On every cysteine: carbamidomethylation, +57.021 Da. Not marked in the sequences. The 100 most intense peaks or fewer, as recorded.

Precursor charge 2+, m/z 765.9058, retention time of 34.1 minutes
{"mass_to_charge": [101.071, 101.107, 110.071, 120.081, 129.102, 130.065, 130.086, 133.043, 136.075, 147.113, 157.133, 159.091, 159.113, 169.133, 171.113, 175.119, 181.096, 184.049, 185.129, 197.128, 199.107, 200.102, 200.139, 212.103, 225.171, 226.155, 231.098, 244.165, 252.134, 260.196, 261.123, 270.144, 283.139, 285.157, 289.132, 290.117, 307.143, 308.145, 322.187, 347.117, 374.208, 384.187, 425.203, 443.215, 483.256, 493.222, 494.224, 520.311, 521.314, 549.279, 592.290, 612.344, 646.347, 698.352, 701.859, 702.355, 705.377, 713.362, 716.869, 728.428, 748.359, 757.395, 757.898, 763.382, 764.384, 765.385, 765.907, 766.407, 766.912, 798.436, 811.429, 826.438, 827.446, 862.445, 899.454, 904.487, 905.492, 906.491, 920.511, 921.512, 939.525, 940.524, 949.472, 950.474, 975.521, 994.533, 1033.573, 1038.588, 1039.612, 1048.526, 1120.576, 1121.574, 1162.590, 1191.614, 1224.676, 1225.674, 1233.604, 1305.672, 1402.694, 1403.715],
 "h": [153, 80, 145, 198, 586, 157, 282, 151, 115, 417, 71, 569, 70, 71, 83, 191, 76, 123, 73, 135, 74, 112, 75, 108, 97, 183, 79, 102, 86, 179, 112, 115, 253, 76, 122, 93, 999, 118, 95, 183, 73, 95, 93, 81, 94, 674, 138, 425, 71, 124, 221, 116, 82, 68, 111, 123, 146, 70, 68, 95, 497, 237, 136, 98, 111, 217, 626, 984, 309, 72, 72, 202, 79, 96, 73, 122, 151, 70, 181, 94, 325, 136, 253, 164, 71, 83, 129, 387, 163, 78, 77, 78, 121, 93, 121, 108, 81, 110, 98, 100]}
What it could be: {"KPNASQSLLVWCK": "confident, 99%"}
Modified residues: only the fixed ones | Chemical formula: C68H111N19O19S | Theoretical neutral mass: 1529.8024 Da | Intensity explained: 58% | Bonds covered: 11 of 12 | Protein: EH domain-binding protein 1 (EHBP1, Q8NDI1) | Position in protein: 442-454 | Taxon: Homo sapiens | Precursor neutral mass: 1529.797 Da | Residues whose order the peaks leave open: S5-Q6
Peak labels:
y1+: 147.113
y2+: 307.143
y3+: 493.222
y4+: 592.290
y5+: 705.377
y7+: 905.492
y9+: 1120.576
y10+: 1191.614
y11+: 1305.672
y12+: 1402.694
y12++: 701.859
b2+: 226.155
b7+: 713.362
b8+: 826.438
b9+: 939.525
b10+: 1038.588
b11+: 1224.676
y1-H2O+: 129.102
y1-NH3+: 130.086
y2-H2O+: 289.132
y2-NH3+: 290.117
b3-H2O+: 322.187
a1+: 101.107
precursor-NH3++: 757.395
precursor++: 765.907
internal PNA: 283.139
imm Q: 101.071
imm C(cam): 133.043
imm W: 159.091
y2+ isotope: 308.145
y3+ isotope: 494.224
y12++ isotope: 702.355
precursor-NH3++ isotope: 757.898
precursor++ isotope: 766.407
precursor++ 2nd isotope: 766.912
b8+ isotope: 827.446
y7+ isotope: 906.491
b9+ isotope: 940.524
y9+ isotope: 1121.574
b11+ isotope: 1225.674

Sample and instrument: Sample organism: Homo sapiens. Conditions of this sample: run type: fraction series; strain: MHCC97H; material: cells; health: hepatocellular carcinoma; method: Q Exactive, data-dependent LC-MS/MS. Fragmentation was carried out by HCD.